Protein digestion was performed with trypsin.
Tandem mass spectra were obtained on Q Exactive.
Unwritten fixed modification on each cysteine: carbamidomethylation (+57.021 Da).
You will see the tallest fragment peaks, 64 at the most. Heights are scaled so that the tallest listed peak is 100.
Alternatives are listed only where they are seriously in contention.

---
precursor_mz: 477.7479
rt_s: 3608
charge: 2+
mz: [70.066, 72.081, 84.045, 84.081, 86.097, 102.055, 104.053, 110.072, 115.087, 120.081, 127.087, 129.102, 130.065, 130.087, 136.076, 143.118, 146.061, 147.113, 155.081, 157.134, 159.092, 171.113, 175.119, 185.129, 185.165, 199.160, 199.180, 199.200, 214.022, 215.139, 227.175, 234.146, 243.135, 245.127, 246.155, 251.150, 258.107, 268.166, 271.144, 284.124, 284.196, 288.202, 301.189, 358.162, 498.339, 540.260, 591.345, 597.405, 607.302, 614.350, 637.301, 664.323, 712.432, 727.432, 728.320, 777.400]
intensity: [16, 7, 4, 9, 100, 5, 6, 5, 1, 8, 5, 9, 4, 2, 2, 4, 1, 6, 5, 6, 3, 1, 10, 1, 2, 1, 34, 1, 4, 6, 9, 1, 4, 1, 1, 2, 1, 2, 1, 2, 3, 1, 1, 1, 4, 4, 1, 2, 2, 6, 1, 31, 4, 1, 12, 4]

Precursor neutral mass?
The neutral mass is 953.481 Da, from (m/z − 1.00728) × 2.

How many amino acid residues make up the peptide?
Residue count: 8.

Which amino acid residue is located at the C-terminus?
Arginine, R.

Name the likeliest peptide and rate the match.
LLGMFM(ox)AR (90%)

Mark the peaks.
86.097 = immonium L/I | 199.180 = a2 | 664.323 = y6-CH4SO | 728.320 = y6 | 175.119 = y1 | 227.175 = b2 | 120.081 = immonium F | 104.053 = immonium M | 540.260 = y4 | 143.118 = LG-CO internal | 284.196 = b3 | 607.302 = y5-CH4SO | 246.155 = y2 | 171.113 = LG internal
Apparently also in the isolation window: LEDVPLLR (2+, m/z 477.78): 243.135 = b2 | 288.202 = y2 | 358.162 = b3 | 498.339 = y4 | 597.405 = y5 | 712.432 = y6